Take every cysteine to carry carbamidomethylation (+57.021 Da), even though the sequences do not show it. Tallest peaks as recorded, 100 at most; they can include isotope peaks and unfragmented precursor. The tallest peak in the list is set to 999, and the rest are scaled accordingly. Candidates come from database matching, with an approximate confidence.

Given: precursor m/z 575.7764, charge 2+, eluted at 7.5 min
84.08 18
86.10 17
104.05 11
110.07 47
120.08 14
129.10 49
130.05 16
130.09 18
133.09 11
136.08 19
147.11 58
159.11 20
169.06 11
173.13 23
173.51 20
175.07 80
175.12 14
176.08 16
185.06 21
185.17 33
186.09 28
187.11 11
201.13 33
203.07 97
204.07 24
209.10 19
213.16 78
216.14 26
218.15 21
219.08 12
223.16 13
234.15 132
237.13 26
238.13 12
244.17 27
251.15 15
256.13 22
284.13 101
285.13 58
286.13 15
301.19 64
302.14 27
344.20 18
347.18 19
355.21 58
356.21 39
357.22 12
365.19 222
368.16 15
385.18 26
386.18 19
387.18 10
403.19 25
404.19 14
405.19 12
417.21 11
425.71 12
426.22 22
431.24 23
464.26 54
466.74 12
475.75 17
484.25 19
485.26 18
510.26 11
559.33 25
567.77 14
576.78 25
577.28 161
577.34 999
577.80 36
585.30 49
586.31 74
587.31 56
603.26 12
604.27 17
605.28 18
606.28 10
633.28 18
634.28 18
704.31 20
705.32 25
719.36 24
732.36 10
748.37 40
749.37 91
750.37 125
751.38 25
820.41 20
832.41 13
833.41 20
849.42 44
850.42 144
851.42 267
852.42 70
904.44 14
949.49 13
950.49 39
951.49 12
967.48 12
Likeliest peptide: DSVTYTEHAK
Confidence in the match: confident, 99%
Chemical formula: C49H75N13O19
Error: +7.0 ppm
Bonds covered: 8 of 9
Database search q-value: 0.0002
Protein: Histone H4 (HHF1, P02309)
Protein's organism: Saccharomyces cerevisiae
Observed mass: 1149.538 Da
Matched peaks: 147.11 y1, 218.15 y2, 355.21 y3, 484.25 y4, 585.30 y5, 748.37 y6, 849.42 y7, 203.07 b2, 302.14 b3, 403.19 b4, 129.10 y1-H2O, 130.09 y1-NH3, 201.13 y2-NH3, 185.06 b2-H2O, 284.13 b3-H2O, 385.18 b4-H2O, 175.07 a2, 368.16 int(TEH), 84.08 immonium K-NH3, 110.07 immonium H, 136.08 immonium Y, 176.08 a2 13C, 204.07 b2 13C, 404.19 b4 13C

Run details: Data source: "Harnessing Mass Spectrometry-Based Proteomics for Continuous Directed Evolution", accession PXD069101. Sampled organism(s): Saccharomyces cerevisiae. Conditions of this sample: method: nano C18 LC, Orbitrap Fusion DDA, label-free. The peptides result from digestion with trypsin. For these spectra the fragmentation method was HCD.